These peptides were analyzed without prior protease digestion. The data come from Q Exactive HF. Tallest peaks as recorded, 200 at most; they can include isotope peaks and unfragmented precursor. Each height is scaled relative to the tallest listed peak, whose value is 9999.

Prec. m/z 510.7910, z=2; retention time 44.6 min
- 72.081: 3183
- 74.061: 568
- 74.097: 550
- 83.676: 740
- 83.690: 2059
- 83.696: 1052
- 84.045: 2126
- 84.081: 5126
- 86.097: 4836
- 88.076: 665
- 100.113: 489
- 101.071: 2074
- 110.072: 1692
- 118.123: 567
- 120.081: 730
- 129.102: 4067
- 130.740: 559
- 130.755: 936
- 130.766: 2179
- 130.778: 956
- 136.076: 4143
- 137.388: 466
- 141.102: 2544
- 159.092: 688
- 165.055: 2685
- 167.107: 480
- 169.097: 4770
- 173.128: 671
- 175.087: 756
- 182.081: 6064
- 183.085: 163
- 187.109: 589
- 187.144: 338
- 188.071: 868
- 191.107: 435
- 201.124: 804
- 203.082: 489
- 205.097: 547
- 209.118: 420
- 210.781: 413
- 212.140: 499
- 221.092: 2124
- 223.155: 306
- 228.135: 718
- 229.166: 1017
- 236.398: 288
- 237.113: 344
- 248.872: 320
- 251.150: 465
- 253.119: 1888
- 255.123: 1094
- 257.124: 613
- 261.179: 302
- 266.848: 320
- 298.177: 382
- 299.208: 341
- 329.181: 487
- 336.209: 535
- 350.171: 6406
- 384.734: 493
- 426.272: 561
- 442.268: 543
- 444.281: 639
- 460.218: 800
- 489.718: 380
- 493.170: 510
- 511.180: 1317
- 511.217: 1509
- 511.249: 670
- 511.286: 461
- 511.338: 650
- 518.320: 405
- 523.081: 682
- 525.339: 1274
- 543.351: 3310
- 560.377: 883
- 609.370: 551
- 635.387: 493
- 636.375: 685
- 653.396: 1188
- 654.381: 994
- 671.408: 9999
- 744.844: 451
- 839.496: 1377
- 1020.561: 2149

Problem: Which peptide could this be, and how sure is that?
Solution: KTLTVQPAY
Confidence in the match: 0.99

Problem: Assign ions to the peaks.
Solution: 72.081 [Imm-V]; 74.061 [Imm-T]; 84.045 [Imm-Q-NH3]; 84.081 [Imm-K-NH3]; 86.097 [Imm-L/I]; 101.071 [Imm-Q]; 136.076 [Imm-Y]; 141.102 [int PA-CO]; 169.097 [int PA]; 173.128 [int TV-CO]; 182.081 [y(1)]; 183.085 [y(1) isotope]; 201.124 [int TV]; 212.140 [b(2)-H2O]; 228.135 [int VQ]; 253.119 [y(2)]; 329.181 [int TVQ]; 336.209 [b(6)^2+]; 350.171 [y(3)]; 384.734 [b(7)^2+]; 426.272 [b(4)-H2O]; 442.268 [int LTVQ]; 444.281 [b(4)]; 460.218 [y(4)-H2O]; 525.339 [b(5)-H2O]; 543.351 [b(5)]; 653.396 [b(6)-H2O]; 654.381 [b(6)-NH3]; 671.408 [b(6)]; 839.496 [b(8)]

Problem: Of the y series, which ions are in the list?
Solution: y1, y2 and y3.